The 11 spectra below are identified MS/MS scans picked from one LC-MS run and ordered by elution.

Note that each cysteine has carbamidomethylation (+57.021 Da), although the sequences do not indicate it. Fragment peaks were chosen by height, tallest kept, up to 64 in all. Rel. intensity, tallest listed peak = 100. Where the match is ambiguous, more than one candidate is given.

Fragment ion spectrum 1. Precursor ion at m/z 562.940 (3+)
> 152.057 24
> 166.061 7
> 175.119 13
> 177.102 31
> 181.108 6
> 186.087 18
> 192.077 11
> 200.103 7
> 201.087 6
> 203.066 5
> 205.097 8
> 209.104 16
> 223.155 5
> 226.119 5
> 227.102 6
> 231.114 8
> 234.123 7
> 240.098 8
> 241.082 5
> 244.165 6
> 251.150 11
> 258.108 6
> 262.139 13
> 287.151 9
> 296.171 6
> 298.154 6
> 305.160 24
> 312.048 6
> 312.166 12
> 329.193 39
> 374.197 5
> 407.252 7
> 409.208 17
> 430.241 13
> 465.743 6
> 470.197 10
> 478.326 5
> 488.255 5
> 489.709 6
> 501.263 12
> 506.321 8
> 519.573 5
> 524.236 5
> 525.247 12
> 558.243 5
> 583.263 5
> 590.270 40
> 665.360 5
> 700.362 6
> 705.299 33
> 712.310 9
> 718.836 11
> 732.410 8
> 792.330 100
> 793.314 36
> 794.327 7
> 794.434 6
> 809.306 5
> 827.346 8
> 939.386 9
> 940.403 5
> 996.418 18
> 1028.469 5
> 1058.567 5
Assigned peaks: 262.139 = y2 +DK, 409.208 = y3 +F, 524.236 = y4 +D, 712.310 = y6 +ST, 827.346 = y7 +D, 718.836 = y12^2, 525.247 = y13^3 +H, 251.150 = b2 +LH, 407.252 = b3 +R, 506.321 = b4 +V, 732.410 = b6 +PE, 488.255 = b8^2 +QD, 223.155 = a2, 478.326 = a4
Rank 1: LHRVPEQDSTDFDK [fairly confident]
Intensity explained: 16%
Bonds covered: 10 of 13
Observed mass: 1685.798 Da
Stretches of unproven order: P5-E6, S9-T10, D13-K14
Looks chimeric with: GAGFSDCTPGR [z=2] - 175.119 = y1, 186.087 = b3, 329.193 = y3, 430.241 = y4, 590.270 = y5, 705.299 = y6, 792.330 = y7, 996.418 = y9

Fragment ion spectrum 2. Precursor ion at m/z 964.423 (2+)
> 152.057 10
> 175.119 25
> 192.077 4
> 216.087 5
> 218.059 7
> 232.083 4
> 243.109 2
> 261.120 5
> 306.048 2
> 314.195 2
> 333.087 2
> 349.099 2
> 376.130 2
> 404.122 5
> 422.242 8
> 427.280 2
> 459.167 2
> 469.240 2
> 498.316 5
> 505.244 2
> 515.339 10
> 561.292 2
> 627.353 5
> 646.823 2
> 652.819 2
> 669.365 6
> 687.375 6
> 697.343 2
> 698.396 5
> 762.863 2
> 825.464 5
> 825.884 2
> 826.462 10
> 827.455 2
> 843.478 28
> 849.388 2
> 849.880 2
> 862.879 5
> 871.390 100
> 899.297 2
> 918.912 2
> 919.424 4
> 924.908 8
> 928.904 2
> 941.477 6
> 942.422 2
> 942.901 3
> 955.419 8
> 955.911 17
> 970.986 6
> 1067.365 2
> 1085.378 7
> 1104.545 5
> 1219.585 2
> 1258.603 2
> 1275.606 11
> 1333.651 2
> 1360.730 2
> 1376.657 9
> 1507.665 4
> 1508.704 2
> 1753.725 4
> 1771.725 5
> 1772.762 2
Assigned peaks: 175.119 = y1 +R, 515.339 = y4 +ALR, 843.478 = y7 +QAE, 561.292 = y9^2 +YD, 646.823 = y11^2 +GN, 697.343 = y12^2 +T, 762.863 = y13^2 +M, 871.390 = y15^2 +GC, 928.904 = y16^2 +D, 404.122 = b4, 1753.725 = b16, 314.195 = y2-NH3, 427.280 = y3-NH3, 498.316 = y4-NH3, 627.353 = y5-NH3, 698.396 = y6-NH3, 825.464 = y7-H2O, 941.477 = y8-NH3, 1104.545 = y9-NH3, 1275.606 = y11-NH3, 1376.657 = y12-NH3, 862.879 = y15-NH3^2, 1067.365 = b10-H2O, 376.130 = a4, 955.419 = p-H2O^2, 955.911 = p-NH3^2, 218.059 = internal-GC, 333.087 = internal-DGC, 349.099 = internal-GCM
Rank 1: ADGCMTGNYDQAEALRR [confident]
Intensity explained: 68%
Bonds covered: 9 of 16
Observed mass: 1926.831 Da
Stretches of unproven order: G3-C4, G7-N8, Y9-D10, Q11-E13, A14-R16

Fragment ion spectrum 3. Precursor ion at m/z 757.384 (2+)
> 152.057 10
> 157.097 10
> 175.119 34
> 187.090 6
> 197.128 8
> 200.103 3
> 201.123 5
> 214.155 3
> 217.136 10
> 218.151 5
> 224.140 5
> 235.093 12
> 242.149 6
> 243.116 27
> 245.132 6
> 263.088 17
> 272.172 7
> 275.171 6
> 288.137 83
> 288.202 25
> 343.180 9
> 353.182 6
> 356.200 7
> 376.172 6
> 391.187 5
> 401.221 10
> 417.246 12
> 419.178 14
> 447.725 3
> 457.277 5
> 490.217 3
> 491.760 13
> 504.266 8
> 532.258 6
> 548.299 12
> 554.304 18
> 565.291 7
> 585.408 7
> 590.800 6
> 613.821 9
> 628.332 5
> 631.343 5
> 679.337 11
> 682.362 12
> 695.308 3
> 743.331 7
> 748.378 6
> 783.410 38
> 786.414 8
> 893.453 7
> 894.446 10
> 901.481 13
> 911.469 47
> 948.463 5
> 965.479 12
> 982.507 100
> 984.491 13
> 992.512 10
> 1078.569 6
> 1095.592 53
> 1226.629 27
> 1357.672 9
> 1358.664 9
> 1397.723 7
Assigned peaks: 175.119 = y1 +R, 288.202 = y2 +I, 417.246 = y3 +E, 554.304 = y4 +H, 682.362 = y5 +Q, 783.410 = y6 +T, 911.469 = y7 +Q, 982.507 = y8 +A, 491.760 = y8^2, 1095.592 = y9 +L, 548.299 = y9^2, 1226.629 = y10 +M, 613.821 = y10^2, 1357.672 = y11 +M, 679.337 = y11^2, 157.097 = b2 +GV, 288.137 = b3 +M, 419.178 = b4 +M, 532.258 = b5 +L, 893.453 = y7-H2O, 894.446 = y7-NH3, 447.725 = y7-NH3^2, 965.479 = y8-NH3, 1078.569 = y9-NH3, 504.266 = a5, 748.378 = p-H2O^2, 200.103 = internal-AQ, 217.136 = internal-ML-CO, 235.093 = internal-MM-CO, 245.132 = internal-ML, 263.088 = internal-MM, 376.172 = internal-MML, 1358.664 = y11 iso1
Rank 1: GVMMLAQTQHEIR [confident]
Intensity explained: 74%
Bonds covered: 11 of 12
Observed mass: 1512.753 Da
Stretches of unproven order: G1-V2

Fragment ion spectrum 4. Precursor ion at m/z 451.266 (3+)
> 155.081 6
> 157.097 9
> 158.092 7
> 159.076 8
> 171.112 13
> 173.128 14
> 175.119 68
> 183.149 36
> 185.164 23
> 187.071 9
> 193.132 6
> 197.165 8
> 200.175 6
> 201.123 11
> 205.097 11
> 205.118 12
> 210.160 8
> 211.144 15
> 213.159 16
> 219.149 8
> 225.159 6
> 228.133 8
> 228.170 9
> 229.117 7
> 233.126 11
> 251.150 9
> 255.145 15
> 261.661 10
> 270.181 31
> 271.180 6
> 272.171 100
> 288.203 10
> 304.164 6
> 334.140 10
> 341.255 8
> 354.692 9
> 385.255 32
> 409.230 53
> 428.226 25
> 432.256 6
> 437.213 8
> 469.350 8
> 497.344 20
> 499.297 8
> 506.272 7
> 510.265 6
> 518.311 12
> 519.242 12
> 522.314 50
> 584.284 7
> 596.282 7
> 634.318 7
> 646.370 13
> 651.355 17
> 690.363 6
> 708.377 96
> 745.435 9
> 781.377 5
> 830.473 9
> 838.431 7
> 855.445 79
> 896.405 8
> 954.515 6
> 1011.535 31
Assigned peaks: 175.119 = y1 +R, 272.171 = y2 +P, 409.230 = y3 +H, 205.118 = y3^2, 522.314 = y4 +L, 261.661 = y4^2, 651.355 = y5 +E, 708.377 = y6 +G, 354.692 = y6^2, 855.445 = y7 +F, 428.226 = y7^2, 954.515 = y8 +V, 1011.535 = y9 +G, 506.272 = y9^2, 228.170 = b2 +KV, 341.255 = b3 +L, 497.344 = b5 +GV, 830.473 = b8 +FGE, 158.092 = y1-NH3, 255.145 = y2-NH3, 690.363 = y6-H2O, 210.160 = b2-H2O, 211.144 = b2-NH3, 200.175 = a2, 469.350 = a5, 157.097 = internal-GV, 159.076 = internal-GE-CO, 171.112 = internal-LG, 185.164 = internal-VL-CO, 187.071 = internal-GE, 205.097 = internal-FG, 213.159 = internal-VL, 251.150 = internal-LH, 270.181 = internal-VLG, 304.164 = internal-GVF, 334.140 = internal-FGE, 437.213 = internal-GELH
Rank 1: KVLGVFGELHPR [confident]
Intensity explained: 75%
Bonds covered: 10 of 11
Observed mass: 1350.776 Da
Stretches of unproven order: K1-V2

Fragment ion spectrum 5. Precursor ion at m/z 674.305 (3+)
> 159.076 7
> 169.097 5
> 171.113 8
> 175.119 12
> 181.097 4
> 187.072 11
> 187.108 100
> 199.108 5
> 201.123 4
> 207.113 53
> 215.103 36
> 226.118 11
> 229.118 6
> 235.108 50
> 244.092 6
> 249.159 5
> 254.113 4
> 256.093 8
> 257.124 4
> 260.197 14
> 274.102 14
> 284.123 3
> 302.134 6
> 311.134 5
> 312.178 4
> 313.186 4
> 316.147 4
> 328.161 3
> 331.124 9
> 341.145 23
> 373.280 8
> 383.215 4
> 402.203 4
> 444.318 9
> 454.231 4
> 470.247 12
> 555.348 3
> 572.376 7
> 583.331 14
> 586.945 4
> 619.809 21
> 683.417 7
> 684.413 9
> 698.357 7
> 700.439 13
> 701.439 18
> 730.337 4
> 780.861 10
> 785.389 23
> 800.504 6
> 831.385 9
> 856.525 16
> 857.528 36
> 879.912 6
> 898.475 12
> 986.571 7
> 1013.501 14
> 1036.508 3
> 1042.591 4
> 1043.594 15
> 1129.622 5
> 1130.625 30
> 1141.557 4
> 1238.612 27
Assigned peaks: 730.337 = y12^2, 780.861 = y13^2 +T, 831.385 = y14^2 +T, 879.912 = y15^2 +P, 586.945 = y15^3, 235.108 = a2
Rank 1: DFPTTGYTEVRYDEAEK [fairly confident]
Intensity explained: 10%
Bonds covered: 4 of 16
Observed mass: 2019.893 Da
Stretches of unproven order: D1-F2, G6-K17
Looks chimeric with: AYLDSAGTPQDISDISAHR [z=3] - 175.119 = y1, 312.178 = y2, 383.215 = y3, 470.247 = y4, 583.331 = y5, 698.357 = y6, 785.389 = y7, 898.475 = y8, 1013.501 = y9, 1141.557 = y10, 1238.612 = y11

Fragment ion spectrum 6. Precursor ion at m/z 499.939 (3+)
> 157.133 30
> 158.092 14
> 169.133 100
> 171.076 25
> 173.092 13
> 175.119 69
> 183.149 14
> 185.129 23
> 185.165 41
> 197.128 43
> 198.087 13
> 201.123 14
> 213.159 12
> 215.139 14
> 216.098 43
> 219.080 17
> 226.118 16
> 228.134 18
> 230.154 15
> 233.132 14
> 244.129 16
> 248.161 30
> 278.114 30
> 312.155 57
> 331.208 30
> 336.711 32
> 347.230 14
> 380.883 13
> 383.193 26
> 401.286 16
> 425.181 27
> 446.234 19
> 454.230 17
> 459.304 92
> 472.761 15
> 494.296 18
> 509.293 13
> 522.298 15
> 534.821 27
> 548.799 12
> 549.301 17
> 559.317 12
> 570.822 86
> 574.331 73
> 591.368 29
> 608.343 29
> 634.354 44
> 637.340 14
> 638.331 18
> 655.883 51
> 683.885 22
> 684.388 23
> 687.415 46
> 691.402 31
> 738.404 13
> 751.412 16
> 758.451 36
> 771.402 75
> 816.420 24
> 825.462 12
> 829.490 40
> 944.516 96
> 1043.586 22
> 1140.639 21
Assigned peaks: 459.304 = y4, 230.154 = y4^2, 574.331 = y5 +D, 687.415 = y6 +L, 758.451 = y7 +A, 829.490 = y8 +A, 944.516 = y9 +D, 472.761 = y9^2, 1043.586 = y10 +V, 522.298 = y10^2, 1140.639 = y11 +P, 570.822 = y11^2, 244.129 = b3 +AAT, 226.118 = b3-H2O, 312.155 = internal-PVD, 383.193 = internal-PVDA, 454.230 = internal-PVDAA
Rank 1: AATNPVDAALDGVRK [confident]
Intensity explained: 36%
Bonds covered: 9 of 14
Observed mass: 1496.795 Da
Stretches of unproven order: A1-T3, G12-K15

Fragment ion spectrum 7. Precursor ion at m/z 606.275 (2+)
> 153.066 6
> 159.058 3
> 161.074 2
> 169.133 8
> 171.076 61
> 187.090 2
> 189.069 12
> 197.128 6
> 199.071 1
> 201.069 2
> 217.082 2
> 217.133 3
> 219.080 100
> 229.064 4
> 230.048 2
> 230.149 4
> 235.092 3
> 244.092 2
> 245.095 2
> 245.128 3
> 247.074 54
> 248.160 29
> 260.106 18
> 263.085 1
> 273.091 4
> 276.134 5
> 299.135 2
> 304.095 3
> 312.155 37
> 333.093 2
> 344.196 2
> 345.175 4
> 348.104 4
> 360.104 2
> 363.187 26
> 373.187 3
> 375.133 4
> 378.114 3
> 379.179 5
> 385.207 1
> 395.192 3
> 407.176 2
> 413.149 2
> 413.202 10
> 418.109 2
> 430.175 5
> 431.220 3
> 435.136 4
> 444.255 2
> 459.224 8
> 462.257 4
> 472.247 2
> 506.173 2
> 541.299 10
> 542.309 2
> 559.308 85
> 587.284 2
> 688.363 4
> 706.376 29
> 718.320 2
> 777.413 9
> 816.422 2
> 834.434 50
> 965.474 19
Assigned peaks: 248.160 = y2 +TK, 363.187 = y3 +D, 462.257 = y4 +V, 559.308 = y5 +P, 706.376 = y6 +F, 777.413 = y7 +A, 834.434 = y8 +G, 965.474 = y9 +M, 247.074 = b2 +DM, 378.114 = b3 +M, 435.136 = b4 +G, 506.173 = b5 +A, 230.149 = y2-H2O, 345.175 = y3-H2O, 541.299 = y5-H2O, 688.363 = y6-H2O, 816.422 = y8-H2O, 229.064 = b2-H2O, 360.104 = b3-H2O, 219.080 = a2, 161.074 = internal-MG-CO, 169.133 = internal-PV-CO, 189.069 = internal-MG, 197.128 = internal-PV, 199.071 = internal-DT-H2O, 217.082 = internal-DT, 217.133 = internal-FP-CO, 245.128 = internal-FP, 260.106 = internal-MGA, 276.134 = internal-GAF, 312.155 = internal-PVD, 344.196 = internal-FPV, 373.187 = internal-GAFP, 407.176 = internal-MGAF, 413.202 = internal-PVDT, 459.224 = internal-FPVD
Rank 1: DMMGAFPVDTK [confident]
Intensity explained: 81%
Bonds covered: 8 of 10
Observed mass: 1210.535 Da
Stretches of unproven order: D1-M2, T10-K11

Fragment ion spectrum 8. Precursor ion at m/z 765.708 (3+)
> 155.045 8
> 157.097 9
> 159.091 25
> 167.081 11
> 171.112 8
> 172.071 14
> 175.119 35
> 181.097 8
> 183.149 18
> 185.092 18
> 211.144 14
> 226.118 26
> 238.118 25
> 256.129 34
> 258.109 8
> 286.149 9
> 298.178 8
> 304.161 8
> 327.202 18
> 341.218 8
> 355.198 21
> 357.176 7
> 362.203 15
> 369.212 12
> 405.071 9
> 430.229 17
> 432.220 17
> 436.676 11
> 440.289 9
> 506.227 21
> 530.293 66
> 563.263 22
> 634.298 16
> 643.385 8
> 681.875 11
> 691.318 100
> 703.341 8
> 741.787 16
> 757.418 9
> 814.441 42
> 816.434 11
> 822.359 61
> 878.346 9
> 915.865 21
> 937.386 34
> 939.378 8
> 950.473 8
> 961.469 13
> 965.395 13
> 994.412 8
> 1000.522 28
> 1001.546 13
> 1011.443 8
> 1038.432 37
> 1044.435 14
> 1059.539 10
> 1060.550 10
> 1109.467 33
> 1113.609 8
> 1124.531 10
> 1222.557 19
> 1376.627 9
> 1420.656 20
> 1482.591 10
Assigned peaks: 362.203 = y3 +SQK, 530.293 = y5 +PA, 757.418 = y7 +NL, 814.441 = y8 +G, 1000.522 = y9 +W, 1113.609 = y10 +L, 172.071 = b2 +GN, 155.045 = b2-NH3, 159.091 = imm W
Rank 1: GNPQGQMHGFQLWGNLPASQK [fairly confident]
Intensity explained: 19%
Bonds covered: 7 of 20
Observed mass: 2294.102 Da
Stretches of unproven order: G1-N2, P3-Q11, N15-L16, P17-A18, S19-K21

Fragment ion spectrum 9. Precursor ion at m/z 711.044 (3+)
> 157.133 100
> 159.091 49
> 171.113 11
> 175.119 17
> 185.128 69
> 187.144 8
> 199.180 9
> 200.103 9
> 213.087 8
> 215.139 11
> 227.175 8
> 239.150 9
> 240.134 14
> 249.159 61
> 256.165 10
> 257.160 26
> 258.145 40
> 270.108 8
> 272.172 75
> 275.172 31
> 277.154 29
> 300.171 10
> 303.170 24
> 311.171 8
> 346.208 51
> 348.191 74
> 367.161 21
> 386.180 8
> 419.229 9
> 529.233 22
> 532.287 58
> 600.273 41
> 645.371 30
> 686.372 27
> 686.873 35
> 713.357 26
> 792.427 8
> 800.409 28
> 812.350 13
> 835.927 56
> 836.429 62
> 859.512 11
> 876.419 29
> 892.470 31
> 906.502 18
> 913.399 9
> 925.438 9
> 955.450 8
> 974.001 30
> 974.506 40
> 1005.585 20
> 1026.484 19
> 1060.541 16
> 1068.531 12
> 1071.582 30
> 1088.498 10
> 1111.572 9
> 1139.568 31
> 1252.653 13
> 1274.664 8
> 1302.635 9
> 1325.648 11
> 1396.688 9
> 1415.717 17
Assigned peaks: 275.172 = y2 +QK, 346.208 = y3 +A, 532.287 = y4 +W, 645.371 = y5 +I, 1071.582 = y9, 835.927 = y15^2, 892.470 = y16^2 +L, 974.001 = y17^2 +Y, 185.128 = b2 +AL, 348.191 = b3 +Y, 1060.541 = b10, 257.160 = y2-H2O, 258.145 = y2-NH3, 157.133 = a2, 187.144 = internal-TI-CO, 199.180 = internal-II-CO, 200.103 = internal-AQ, 213.087 = internal-DP, 215.139 = internal-TI, 227.175 = internal-II, 249.159 = internal-LY-CO, 277.154 = internal-LY, 300.171 = internal-IW, 386.180 = internal-WAQ, 159.091 = imm W, 836.429 = y15^2 iso1, 974.506 = y17^2 iso1
Rank 1: ALYLAGERADPDTIIWAQK [confident]
Intensity explained: 59%
Bonds covered: 8 of 18
Observed mass: 2130.110 Da
Stretches of unproven order: A1-L2, A5-D10, P11-I14, Q18-K19

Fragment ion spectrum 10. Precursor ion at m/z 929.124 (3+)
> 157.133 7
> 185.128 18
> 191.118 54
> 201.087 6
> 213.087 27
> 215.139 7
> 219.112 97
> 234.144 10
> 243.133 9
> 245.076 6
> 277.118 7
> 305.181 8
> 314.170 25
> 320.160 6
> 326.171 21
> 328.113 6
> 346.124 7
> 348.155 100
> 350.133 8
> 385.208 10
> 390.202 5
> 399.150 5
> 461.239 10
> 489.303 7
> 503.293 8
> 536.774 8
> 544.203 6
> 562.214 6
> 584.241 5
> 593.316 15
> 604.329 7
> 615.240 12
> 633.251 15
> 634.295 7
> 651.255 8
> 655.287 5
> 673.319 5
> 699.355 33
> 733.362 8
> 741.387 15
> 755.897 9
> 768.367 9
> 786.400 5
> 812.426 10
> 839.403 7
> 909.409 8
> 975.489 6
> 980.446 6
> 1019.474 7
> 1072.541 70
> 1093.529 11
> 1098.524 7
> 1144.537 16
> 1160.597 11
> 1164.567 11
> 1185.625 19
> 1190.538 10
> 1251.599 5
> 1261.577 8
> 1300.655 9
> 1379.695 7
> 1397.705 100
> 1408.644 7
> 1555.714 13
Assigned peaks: 503.293 = y4, 1019.474 = y9, 1190.538 = y12 +GGG, 1261.577 = y13 +A, 1408.644 = y14 +F, 1555.714 = y15 +F, 1144.537 = y22^2, 185.128 = b2 +LA, 314.170 = b3 +E, 157.133 = a2
Rank 1: LAELAPGDLNHVFFAGGGSEANDTNIR [fairly confident]
Intensity explained: 12%
Bonds covered: 9 of 26
Observed mass: 2784.350 Da
Stretches of unproven order: L1-A2, L4-A5, P6-V12, S19-D23, T24-R27

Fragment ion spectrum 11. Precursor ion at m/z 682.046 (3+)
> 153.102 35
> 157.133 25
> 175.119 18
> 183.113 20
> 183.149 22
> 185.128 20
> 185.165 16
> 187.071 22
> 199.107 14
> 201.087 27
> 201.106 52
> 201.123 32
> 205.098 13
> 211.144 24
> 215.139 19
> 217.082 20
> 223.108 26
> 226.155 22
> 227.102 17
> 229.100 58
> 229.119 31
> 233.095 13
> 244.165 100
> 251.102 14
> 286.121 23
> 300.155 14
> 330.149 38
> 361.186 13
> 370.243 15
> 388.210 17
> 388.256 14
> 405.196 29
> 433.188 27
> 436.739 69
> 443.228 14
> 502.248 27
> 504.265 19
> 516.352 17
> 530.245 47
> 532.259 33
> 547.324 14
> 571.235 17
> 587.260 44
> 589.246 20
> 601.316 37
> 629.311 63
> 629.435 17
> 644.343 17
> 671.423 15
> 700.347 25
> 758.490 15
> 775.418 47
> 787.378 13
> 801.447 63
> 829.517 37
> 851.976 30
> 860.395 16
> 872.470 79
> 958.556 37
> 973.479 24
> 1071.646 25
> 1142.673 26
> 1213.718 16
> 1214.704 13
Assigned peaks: 388.256 = y3 +QLK, 516.352 = y4 +K, 629.435 = y5 +L, 758.490 = y6 +E, 829.517 = y7 +A, 958.556 = y8 +E, 1071.646 = y9 +L, 1142.673 = y10 +A, 1213.718 = y11 +A, 801.447 = y15^2, 851.976 = y16^2 +T, 211.144 = b2 +IP, 443.228 = b4 +MT, 973.479 = b10, 370.243 = y3-H2O, 183.149 = a2, 330.149 = internal-PMT
Rank 1: IPMTPSGFAALEAELKQLK [confident]
Intensity explained: 24%
Bonds covered: 12 of 18
Observed mass: 2043.116 Da
Stretches of unproven order: I1-P2, P5-F8, Q17-K19

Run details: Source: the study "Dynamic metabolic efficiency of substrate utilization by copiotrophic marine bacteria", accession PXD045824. The study's record names Alteromonas macleodii and Ruegeria pomeroyi DSS-3. Enzymatic digestion was performed using trypsin. Run on Orbitrap Fusion.